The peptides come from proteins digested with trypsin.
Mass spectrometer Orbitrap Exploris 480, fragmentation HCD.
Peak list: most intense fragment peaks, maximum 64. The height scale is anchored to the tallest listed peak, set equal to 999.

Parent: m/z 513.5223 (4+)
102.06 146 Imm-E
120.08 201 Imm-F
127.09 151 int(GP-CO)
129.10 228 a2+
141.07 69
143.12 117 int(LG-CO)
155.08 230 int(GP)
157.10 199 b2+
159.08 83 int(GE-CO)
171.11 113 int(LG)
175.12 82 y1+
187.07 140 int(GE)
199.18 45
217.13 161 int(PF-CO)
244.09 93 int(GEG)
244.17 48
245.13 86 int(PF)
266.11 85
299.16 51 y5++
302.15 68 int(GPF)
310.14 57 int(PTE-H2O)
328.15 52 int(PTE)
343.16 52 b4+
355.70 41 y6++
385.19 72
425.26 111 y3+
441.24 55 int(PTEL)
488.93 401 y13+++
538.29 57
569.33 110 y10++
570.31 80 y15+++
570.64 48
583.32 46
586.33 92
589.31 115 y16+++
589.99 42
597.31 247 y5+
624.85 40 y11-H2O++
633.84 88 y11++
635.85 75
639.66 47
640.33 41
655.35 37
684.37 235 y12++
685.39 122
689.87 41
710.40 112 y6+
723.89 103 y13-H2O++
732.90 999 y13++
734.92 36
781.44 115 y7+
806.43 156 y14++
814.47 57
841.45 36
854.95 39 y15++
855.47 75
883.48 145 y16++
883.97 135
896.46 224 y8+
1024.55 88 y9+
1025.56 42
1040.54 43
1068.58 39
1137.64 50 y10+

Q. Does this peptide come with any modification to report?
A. Negative.

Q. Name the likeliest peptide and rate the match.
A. {"VGEGPFPTELKDALGDHIR": "99%"}